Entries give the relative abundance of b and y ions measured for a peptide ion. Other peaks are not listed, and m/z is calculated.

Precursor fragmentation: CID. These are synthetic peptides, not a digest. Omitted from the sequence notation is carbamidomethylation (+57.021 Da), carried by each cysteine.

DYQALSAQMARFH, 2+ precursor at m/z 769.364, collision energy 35
303.1452  18 = y2 / 407.1561  11 = b3 / 459.2463  33 = y3 / 478.1932  40 = b4 / 530.2834  9 = y4
566.2900  5 = y10^2 / 591.2773  26 = b5 / 618.2955  21 = b11^2 / 630.3193  4 = y11^2 / 661.3239  45 = y5
678.3093  2 = b6 / 691.8297  15 = b12^2 / 711.8510  29 = y12^2 / 749.3464  15 = b7 / 789.3824  31 = y6
860.4196  28 = y7 / 947.4516  100 = y8 / 1060.5356  42 = y9 / 1131.5728  17 = y10 / 1235.5837  23 = b11
1259.6313  4 = y11 / 1382.6521  71 = b12

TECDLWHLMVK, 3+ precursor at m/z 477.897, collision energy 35
147.1128  2 = y1 / 231.0975  12 = b2 / 246.1812  1 = y2 / 314.1860  6 = y5^2 / 377.2217  3 = y3
391.1282  2 = b3 / 407.2256  4 = y6^2 / 463.7677  12 = y7^2 / 471.6924  9 = b7^2 / 490.3058  7 = y4
506.1552  2 = b4 / 521.2811  11 = y8^2 / 593.7546  5 = b9^2 / 601.2964  100 = y9^2 / 619.2392  1 = b5
627.3647  7 = y5 / 665.8177  20 = y10^2 / 813.4440  3 = y6 / 926.5281  1 = y7 / 1055.4615  2 = b8

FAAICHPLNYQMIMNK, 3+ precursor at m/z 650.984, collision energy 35
219.1128  7 = b2 / 290.1499  4 = b3 / 392.1962  2 = y3 / 403.2340  2 = b4 / 455.7338  2 = b8^2
464.2250  2 = y7^2 / 505.2803  3 = y4 / 512.7553  1 = b9^2 / 563.2646  1 = b5 / 577.7885  1 = y9^2
594.2869  4 = b10^2 / 626.3149  4 = y10^2 / 636.3207  8 = y5 / 694.8443  3 = y11^2 / 700.3235  2 = b6
723.8365  3 = b12^2 / 764.3793  2 = y6 / 774.8596  23 = y12^2 / 780.3785  2 = b13^2 / 831.4017  21 = y13^2
845.8987  1 = b14^2 / 866.9202  100 = y14^2 / 902.4388  14 = y15^2 / 910.4604  2 = b8 / 927.4427  2 = y7
1024.5033  2 = b9 / 1041.4856  1 = y8 / 1154.5697  1 = y9

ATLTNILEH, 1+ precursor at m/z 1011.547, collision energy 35
285.1194  1 = y2 / 387.2238  4 = b4 / 398.2034  52 = y3 / 501.2667  10 = b5 / 511.2875  23 = y4
614.3508  57 = b6 / 625.3304  40 = y5 / 726.3781  48 = y6 / 727.4349  42 = b7 / 839.4622  95 = y7
856.4775  100 = b8 / 940.5098  4 = y8

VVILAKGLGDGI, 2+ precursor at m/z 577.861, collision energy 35
189.1234  2 = y2 / 199.1441  11 = b2 / 304.1503  2 = y3 / 312.2282  11 = b3 / 312.7258  2 = b6^2
361.1718  14 = y4 / 397.7786  6 = b8^2 / 422.2504  1 = y9^2 / 425.3122  10 = b4 / 426.2893  4 = b9^2
474.2558  2 = y5 / 478.7924  25 = y10^2 / 483.8028  6 = b10^2 / 496.3493  13 = b5 / 512.3135  100 = b11^2
528.3266  9 = y11^2 / 531.2773  14 = y6 / 624.4443  7 = b6 / 659.3723  17 = y7 / 681.4658  2 = b7
730.4094  33 = y8 / 794.5499  38 = b8 / 843.4935  23 = y9 / 851.5713  7 = b9 / 956.5775  35 = y10
966.5983  5 = b10 / 1023.6197  6 = b11

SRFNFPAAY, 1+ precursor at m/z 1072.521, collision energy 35
391.2088  9 = b3 / 421.2082  47 = y4 / 505.2518  28 = b4 / 568.2766  17 = y5 / 652.3202  42 = b5
682.3195  2 = y6 / 749.3729  6 = b6 / 820.4100  26 = b7 / 829.3879  6 = y7 / 891.4471  100 = b8
985.4890  6 = y8

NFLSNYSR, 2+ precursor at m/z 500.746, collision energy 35
175.1190  3 = y1 / 262.1186  38 = b2 / 375.2027  37 = b3 / 425.2143  5 = y3 / 443.7245  7 = y7^2
462.2347  5 = b4 / 539.2573  10 = y4 / 626.2892  71 = y5 / 739.3409  100 = b6

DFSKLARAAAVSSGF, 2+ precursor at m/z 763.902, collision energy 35
223.1077  4 = y2 / 263.1026  4 = b2 / 310.1397  6 = y3 / 350.1347  7 = b3 / 397.1718  23 = y4
409.7296  3 = b7^2 / 433.2299  4 = y9^2 / 445.2481  2 = b8^2 / 468.7485  4 = y10^2 / 478.2296  10 = b4
480.7667  4 = b9^2 / 496.2402  15 = y5 / 516.2853  9 = b10^2 / 525.2905  4 = y11^2 / 565.8195  37 = b11^2
567.2773  18 = y6 / 589.3380  10 = y12^2 / 591.3137  16 = b5 / 609.3355  28 = b12^2 / 632.8541  25 = y13^2
638.3144  7 = y7 / 652.8515  25 = b13^2 / 662.3508  33 = b6 / 681.3622  38 = b14^2 / 706.3882  57 = y14^2
709.3515  25 = y8 / 818.4519  23 = b7 / 865.4526  20 = y9 / 889.4890  21 = b8 / 936.4897  34 = y10
960.5261  50 = b9 / 1031.5632  48 = b10 / 1049.5739  32 = y11 / 1130.6317  100 = b11 / 1177.6688  6 = y12
1217.6637  8 = b12 / 1264.7008  5 = y13 / 1304.6957  1 = b13 / 1361.7172  1 = b14

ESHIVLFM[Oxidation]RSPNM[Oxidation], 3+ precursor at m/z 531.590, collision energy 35
166.0532  7 = y1 / 217.0819  2 = b2 / 280.0962  3 = y2 / 283.6503  2 = b5^2 / 340.1923  3 = b6^2
354.1408  3 = b3 / 377.1489  17 = y3 / 384.1624  28 = y6^2 / 413.7265  21 = b7^2 / 457.6966  30 = y7^2
464.1810  10 = y4 / 467.2249  8 = b4 / 487.2442  38 = b8^2 / 514.2386  72 = y8^2 / 563.7728  3 = y9^2
565.2948  19 = b9^2 / 566.2933  12 = b5 / 608.8108  39 = b10^2 / 620.2820  24 = y5 / 657.3372  6 = b11^2
679.3774  84 = b6 / 688.8443  11 = y11^2 / 714.3586  100 = b12^2 / 732.3604  10 = y12^2 / 767.3174  27 = y6
826.4457  8 = b7 / 914.3859  5 = y7

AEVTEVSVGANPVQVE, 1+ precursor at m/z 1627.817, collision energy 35
571.3086  15 = y5 / 629.3141  4 = b6 / 685.3515  12 = y6 / 716.3461  3 = b7 / 756.3887  3 = y7
813.4101  36 = y8 / 815.4146  9 = b8 / 872.4360  4 = b9 / 912.4785  14 = y9 / 943.4731  12 = b10
999.5106  38 = y10 / 1057.5160  32 = b11 / 1098.5790  9 = y11 / 1154.5688  4 = b12 / 1227.6216  3 = y12
1253.6372  14 = b13 / 1328.6692  5 = y13 / 1381.6958  30 = b14 / 1427.7377  3 = y14 / 1480.7642  100 = b15